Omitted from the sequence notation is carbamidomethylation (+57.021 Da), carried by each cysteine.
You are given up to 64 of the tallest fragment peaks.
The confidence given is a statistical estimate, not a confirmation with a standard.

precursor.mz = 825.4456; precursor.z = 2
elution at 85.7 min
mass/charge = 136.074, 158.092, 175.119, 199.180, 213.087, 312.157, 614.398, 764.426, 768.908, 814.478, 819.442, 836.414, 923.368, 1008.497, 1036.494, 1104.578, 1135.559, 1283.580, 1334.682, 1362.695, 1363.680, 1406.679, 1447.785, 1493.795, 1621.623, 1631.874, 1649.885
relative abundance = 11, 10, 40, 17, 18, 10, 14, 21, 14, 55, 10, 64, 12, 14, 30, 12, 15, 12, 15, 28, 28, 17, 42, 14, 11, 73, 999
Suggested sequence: ILSSQGIDAEVINLR with a sodium ion in place of a proton (+21.982 Da) (unlocalised)
Est. probability: 40%
Neutral mass: 1648.877 Da
Matched peaks:
* 158.09 = y1-NH3
* 175.12 = y1
* 199.18 = a2
* 614.40 = y5
* 768.91 = y14(2+)
* 814.48 = y7
* 836.41 = b8
* 1008.50 = a10
* 1036.49 = b10
* 1104.58 = y10-NH3
* 1135.56 = b11
* 1362.70 = b13
* 1406.68 = y13-NH3
* 1649.89 = p

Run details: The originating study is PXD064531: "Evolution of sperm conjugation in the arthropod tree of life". Sample conditions: organism: Cuerna striata; material: spermatostyles (pooled from several males); extract: SDS-PAGE gel slice, in-gel tryptic digest; fraction: gel slice 3. Peptides were generated by digestion with trypsin. Mass spectrometer: Orbitrap Fusion Lumos.